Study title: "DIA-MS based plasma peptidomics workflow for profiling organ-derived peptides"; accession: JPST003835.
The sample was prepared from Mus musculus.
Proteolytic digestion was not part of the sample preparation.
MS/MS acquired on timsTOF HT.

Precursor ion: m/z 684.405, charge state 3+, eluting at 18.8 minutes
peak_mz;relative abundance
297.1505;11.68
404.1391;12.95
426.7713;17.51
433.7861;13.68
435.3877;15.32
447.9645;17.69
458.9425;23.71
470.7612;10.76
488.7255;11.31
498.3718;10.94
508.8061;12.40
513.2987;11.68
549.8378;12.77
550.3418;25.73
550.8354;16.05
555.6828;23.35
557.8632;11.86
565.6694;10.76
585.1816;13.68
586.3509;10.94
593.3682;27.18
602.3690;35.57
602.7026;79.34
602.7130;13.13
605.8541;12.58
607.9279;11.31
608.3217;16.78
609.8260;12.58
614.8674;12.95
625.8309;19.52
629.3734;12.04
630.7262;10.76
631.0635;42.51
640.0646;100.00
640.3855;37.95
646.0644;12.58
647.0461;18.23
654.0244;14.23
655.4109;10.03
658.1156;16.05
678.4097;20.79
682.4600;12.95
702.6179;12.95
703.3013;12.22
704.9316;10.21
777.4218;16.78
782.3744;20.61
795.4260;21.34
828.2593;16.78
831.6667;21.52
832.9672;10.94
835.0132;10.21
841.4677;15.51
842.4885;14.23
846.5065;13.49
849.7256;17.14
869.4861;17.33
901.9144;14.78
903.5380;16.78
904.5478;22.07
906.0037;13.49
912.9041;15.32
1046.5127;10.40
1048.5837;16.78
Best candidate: LKKKNPDEVKKVFHILD
P(correct): 0.90
Modified residues: none
Monoisotopic mass: 2050.1939 Da
Explained intensity: 8%
Protein match: Parvalbumin alpha (Pvalb, P32848)
Residues: 36-52
Fragment annotation: 678.4097 is parent-H2O+++; 777.4218 is y13++; 841.4677 is y14++; 846.5065 is b14++; 549.8378 is y9++; 498.3718 is b4+